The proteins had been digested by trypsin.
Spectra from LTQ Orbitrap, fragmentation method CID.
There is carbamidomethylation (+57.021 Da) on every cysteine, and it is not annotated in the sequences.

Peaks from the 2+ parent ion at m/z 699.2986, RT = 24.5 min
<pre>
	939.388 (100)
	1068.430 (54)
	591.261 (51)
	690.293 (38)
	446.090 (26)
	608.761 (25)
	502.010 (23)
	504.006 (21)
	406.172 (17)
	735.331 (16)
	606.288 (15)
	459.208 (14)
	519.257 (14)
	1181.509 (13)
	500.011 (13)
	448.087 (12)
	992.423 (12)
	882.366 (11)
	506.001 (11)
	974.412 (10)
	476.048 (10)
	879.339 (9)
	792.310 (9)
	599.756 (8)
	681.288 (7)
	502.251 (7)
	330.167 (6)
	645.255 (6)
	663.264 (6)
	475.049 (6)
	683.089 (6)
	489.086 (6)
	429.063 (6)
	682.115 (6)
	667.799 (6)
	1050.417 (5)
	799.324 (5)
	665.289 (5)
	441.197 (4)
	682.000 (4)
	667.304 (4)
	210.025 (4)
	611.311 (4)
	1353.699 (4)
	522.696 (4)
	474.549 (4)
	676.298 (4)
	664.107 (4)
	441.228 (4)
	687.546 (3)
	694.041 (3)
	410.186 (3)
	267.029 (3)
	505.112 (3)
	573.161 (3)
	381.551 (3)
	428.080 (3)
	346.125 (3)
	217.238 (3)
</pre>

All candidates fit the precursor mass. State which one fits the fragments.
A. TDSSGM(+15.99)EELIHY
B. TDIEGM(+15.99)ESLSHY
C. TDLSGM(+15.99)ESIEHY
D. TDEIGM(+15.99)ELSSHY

B

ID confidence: 99%
Assigned peaks:
406.172 → y3
519.257 → y4
606.288 → y5
735.331 → y6
882.366 → y7
939.388 → y8
1068.430 → y9
1181.509 → y10
591.261 → y10++
330.167 → b3
459.208 → b4
663.264 → b6
792.310 → b7
879.339 → b8
992.423 → b9
608.761 → b11++
1050.417 → y9-H2O
441.197 → b4-H2O
645.255 → b6-H2O
974.412 → b9-H2O
599.756 → b11-H2O++
690.293 → p-H2O++